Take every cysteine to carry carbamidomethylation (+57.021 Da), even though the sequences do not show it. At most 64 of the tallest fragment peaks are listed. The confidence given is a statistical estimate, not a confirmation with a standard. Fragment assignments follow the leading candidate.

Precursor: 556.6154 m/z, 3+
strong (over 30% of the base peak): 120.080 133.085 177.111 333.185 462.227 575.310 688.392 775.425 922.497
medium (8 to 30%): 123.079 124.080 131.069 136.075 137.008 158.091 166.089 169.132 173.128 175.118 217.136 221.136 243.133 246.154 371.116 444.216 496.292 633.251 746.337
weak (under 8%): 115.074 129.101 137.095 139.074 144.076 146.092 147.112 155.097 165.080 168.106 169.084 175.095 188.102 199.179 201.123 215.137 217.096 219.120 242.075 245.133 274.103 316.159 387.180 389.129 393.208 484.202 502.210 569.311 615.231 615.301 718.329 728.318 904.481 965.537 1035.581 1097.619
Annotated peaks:
ion	m/z
y1 +R	175.118
y2 +A	246.154
y3 +S	333.185
y4 +E	462.227
y5 +L	575.310
y6 +L	688.392
y7 +S	775.425
y8 +F	922.497
y9 +I	1035.581
b2 +LM	245.133
b6	633.251
b7 +I	746.337
y1-NH3	158.091
y3-NH3	316.159
y4-H2O	444.216
y8-H2O	904.481
b6-H2O	615.231
b7-H2O	728.318
a2	217.136
int SL-CO	173.128
int SL	201.123
int EI-CO	215.137
int EI	243.133
int GSE	274.103
int DGSE	389.129
immonium F	120.080
Best match: LMDGSEIFSLLESAR (almost certain)
Modifications: none | Molecular formula: C72H118N18O25S | Theoretical neutral mass: 1666.8236 Da | Precursor mass error: +0.4 ppm | Explained intensity: 63% | Precursor neutral mass: 1666.824 Da

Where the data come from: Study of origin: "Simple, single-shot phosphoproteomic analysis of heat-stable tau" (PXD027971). Species listed for the study: Macaca mulatta and Rattus norvegicus. Recorded for this sample: material: dorsolateral prefrontal cortex; time: 28.6 years of age; age group: aged; extract: heat-stable fraction, total lysate (unenriched). For digestion, trypsin was used. Spectra from Q Exactive.